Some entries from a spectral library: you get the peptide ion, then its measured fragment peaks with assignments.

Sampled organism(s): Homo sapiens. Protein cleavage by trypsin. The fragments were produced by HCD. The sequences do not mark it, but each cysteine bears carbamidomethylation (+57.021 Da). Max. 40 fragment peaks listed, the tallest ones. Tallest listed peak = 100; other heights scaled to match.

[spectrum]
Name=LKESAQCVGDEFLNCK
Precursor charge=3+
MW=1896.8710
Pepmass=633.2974
101.072: 15% (immonium Q)
102.056: 10% (immonium E)
110.072: 12%
120.081: 38% (immonium F)
129.066: 9%
129.103: 68% (y1-18)
130.087: 10% (y1-17)
133.043: 36% (immonium C(cam))
136.076: 37%
143.118: 9%
147.113: 14% (y1)
169.134: 11%
171.113: 8%
175.119: 14%
217.138: 14%
232.112: 16%
242.187: 13% (b2)
307.144: 37% (y2)
329.182: 13% (b6^2+)
337.696: 15%
363.693: 11%
395.201: 8%
404.161: 18% (y3-17)
409.197: 12% (b7^2+)
421.187: 59% (y3)
529.299: 10% (b5)
534.272: 47% (y4)
548.283: 8%
657.357: 25% (b6)
678.342: 9%
681.340: 40% (y5)
726.380: 13%
764.404: 9%
792.372: 11% (y6-18)
810.382: 25% (y6)
817.388: 30% (b7)
925.410: 20% (y7)
982.431: 100% (y8)
1022.523: 12%
1081.499: 14% (y9)
How sure: 99%

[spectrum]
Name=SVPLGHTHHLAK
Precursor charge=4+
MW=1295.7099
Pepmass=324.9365
110.072: 22% (immonium H)
114.092: 13%
120.082: 5%
129.103: 24% (y1-18)
130.087: 15% (y1-17)
136.076: 3%
147.113: 22% (y1)
159.113: 100% (a2)
183.150: 22% (internal-PL-28)
187.109: 13% (b2)
195.089: 9% (internal-GH)
211.145: 3% (internal-PL)
213.993: 9%
218.151: 13% (y2)
226.155: 5%
231.113: 19%
234.650: 5% (y4^2+)
239.115: 5% (internal-HT)
244.167: 29%
251.151: 7% (internal-HL)
256.016: 13%
259.109: 6%
308.172: 7% (internal-LGH)
331.235: 6% (y3)
355.200: 12%
364.874: 4%
370.877: 9% (y10^3+)
371.213: 11% (y10^3+ iso1)
376.699: 8%
390.700: 9%
413.227: 6% (y7-18^2+)
422.233: 5% (y7^2+)
441.741: 6% (y8-18^2+)
450.745: 9% (y8^2+)
468.293: 9% (y4)
498.282: 6% (y9-18^2+)
507.286: 12% (y9^2+)
605.354: 8% (y5)
643.335: 4% (internal-PLGHTH)
706.403: 8% (y6)
How sure: 99%